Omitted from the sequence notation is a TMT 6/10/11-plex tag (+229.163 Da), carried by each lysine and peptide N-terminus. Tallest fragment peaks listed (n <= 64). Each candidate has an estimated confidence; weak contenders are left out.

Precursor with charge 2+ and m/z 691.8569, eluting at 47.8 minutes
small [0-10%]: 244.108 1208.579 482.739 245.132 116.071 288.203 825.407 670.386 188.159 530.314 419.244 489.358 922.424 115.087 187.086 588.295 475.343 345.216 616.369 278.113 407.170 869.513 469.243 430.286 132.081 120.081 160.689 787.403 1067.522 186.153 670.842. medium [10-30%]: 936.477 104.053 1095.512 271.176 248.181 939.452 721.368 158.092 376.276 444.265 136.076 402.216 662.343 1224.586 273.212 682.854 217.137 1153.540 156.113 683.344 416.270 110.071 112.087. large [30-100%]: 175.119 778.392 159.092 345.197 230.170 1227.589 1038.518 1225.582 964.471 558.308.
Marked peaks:
- y1, 175.12
- y2, 288.20
- y3, 419.24
- y5, 662.34
- y6, 825.41
- y7, 939.45
- y8, 1038.52
- b1, 345.20
- b2, 444.27
- b3, 558.31
- b4, 721.37
- b5, 778.39
- b6, 964.47
- b7, 1095.51
- y1-NH3, 158.09
- y2-NH3, 271.18
- y3-NH3, 402.22
- y4-NH3, 588.30
- y7-NH3, 922.42
- a2, 416.27
- a3, 530.31
- a6, 936.48
- a7, 1067.52
- p-H2O++, 682.85
- p-NH3++, 683.34
- int(ML-CO), 217.14
- int(GW), 244.11
- int(ML), 245.13
- int(NY), 278.11
- int(YGW), 407.17
- imm. M, 104.05
- imm. R-NH3, 112.09
- imm. Y, 136.08
- imm. W, 159.09
- whole tag, 230.17
Sequence: DVNYGWMLR, secure, 99%
Precursor mass error: -1.7 ppm
Matched intensity: 74%
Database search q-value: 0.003
Neutral mass: 1381.699 Da
Residues whose order the peaks leave open: none

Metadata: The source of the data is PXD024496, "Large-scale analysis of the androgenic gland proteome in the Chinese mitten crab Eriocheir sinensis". Species of origin: Eriocheir sinensis. Experimental condition: material: androgenic gland. Proteolysis was carried out with trypsin. The peptide ions were fragmented by HCD; the mass spectrometer was Q Exactive HF.